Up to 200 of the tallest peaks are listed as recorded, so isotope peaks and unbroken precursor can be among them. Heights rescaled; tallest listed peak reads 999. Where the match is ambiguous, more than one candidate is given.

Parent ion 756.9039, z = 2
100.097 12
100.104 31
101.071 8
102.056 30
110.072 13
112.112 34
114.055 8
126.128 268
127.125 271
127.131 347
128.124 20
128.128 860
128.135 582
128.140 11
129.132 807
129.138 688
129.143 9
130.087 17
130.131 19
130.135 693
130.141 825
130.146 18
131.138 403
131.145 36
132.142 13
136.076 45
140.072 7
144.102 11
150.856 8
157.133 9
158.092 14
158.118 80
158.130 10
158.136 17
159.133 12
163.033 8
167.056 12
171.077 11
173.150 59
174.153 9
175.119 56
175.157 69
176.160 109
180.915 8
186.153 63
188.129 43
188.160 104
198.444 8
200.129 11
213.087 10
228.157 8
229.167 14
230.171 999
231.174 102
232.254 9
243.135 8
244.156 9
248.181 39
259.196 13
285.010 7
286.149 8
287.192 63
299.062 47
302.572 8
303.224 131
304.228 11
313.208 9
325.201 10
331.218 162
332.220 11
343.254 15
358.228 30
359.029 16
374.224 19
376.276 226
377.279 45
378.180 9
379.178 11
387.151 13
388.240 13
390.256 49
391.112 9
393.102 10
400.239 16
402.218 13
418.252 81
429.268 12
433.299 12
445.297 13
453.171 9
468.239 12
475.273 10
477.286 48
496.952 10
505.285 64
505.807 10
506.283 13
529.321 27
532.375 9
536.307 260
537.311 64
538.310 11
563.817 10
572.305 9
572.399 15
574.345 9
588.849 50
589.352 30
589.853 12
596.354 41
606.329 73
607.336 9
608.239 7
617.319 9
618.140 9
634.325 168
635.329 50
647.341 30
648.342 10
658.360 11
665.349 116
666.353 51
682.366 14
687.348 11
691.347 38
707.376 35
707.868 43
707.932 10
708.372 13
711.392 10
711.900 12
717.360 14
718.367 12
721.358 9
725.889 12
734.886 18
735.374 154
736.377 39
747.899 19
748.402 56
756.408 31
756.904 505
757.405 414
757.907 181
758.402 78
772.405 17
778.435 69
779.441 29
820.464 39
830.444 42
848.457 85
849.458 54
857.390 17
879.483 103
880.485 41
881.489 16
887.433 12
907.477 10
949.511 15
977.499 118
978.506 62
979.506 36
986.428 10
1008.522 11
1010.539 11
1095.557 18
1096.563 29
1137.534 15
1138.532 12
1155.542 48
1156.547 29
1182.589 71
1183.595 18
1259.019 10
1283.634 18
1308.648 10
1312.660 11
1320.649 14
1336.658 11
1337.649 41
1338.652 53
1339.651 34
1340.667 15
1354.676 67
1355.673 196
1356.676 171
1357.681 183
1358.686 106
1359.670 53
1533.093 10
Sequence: [TMT6plex]-TSSETLEC[Carbamidomethyl]K[TMT6plex]
Confidence: 99%
Modifications: a TMT 6/10/11-plex tag on the N-terminus, carbamidomethylation on C8 and a TMT 6/10/11-plex tag on K9
Elemental formula: C57[13C]8H111N13[15N]2O23S
Theoretical neutral mass: 1511.7907 Da
Mass error: +1.7 ppm
Bond coverage: 8 of 8
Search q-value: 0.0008
Source protein: Nestin (Nes, Q6P5H2)
Organism: Mus musculus
Measured neutral mass: 1511.793 Da
Order not shown by the fragments: none
Assignments: cleaved tag at 230.171 | tag reporter at 128.128 | tag reporter at 130.141 | tag reporter at 129.132 | tag reporter at 130.135 | tag reporter at 129.138 | tag reporter at 128.135 | p 2+ at 756.904 | p 2+ 13C at 757.405 | tag reporter at 131.138 | tag reporter at 127.131 | tag reporter at 127.125 | tag reporter at 126.128 | y2 at 536.307 | y1 at 376.276 | p 2+ 13C2 at 757.907 | b4 at 634.325 | b1 at 331.218 | b5 at 735.374 | a1 at 303.224 | b7 at 977.499 | y3 at 665.349 | y5 at 879.483 | cleaved tag 13C at 231.174 | b6 at 848.457 | b2 at 418.252 | a4 at 606.329 | y8 at 1182.589 | y4 at 778.435 | y2 13C at 537.311 | b3 at 505.285 | b7 13C at 978.506 | b6 13C at 849.458 | y3 13C at 666.353 | b4 13C at 635.329 | a2 at 390.256 | a3 at 477.286 | y1 13C at 377.279 | b6-H2O at 830.444 | y5 13C at 880.485 | b5 13C at 736.377 | a6 at 820.464 | tag reporter at 131.145 | b7 13C2 at 979.506 | a5 at 707.376 | Imm-E at 102.056 | y3-H2O at 647.341 | y4 13C at 779.441 | tag reporter at 128.124 | tag reporter at 130.131 | p-H2O 2+ at 747.899 | y8 13C at 1183.595 | tag reporter at 130.146 | y7 at 1095.557 | b2-H2O at 400.239 | y5 13C2 at 881.489 | a7 at 949.511 | b8 at 1137.534 | b5-H2O at 717.360 | tag reporter 13C at 132.142 | b3 13C at 506.283 | b5-H2O 13C at 718.367 | b8 13C at 1138.532 | b1 13C at 332.220 | y6 at 1008.522 | y2 13C2 at 538.310 | a1 13C at 304.228 | tag reporter at 128.140 | y3-H2O 13C at 648.342 | a4 13C at 607.336 | tag reporter at 129.143

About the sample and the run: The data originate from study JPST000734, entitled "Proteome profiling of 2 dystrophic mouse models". Taxon: Mus musculus. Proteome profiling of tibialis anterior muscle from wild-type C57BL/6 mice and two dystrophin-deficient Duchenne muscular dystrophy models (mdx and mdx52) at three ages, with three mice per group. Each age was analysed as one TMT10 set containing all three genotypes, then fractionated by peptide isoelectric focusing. Conditions of this sample: strain: C57BL/6 background; material: tibialis anterior muscle; health: mixed: healthy and Duchenne muscular dystrophy models; time: 16 weeks of age; multiplexed genotypes: wild type, mdx, mdx52 (3 mice each); fraction: IEF fraction 50. Digestion enzyme: trypsin. Recorded with HCD fragmentation (instrument: Q Exactive).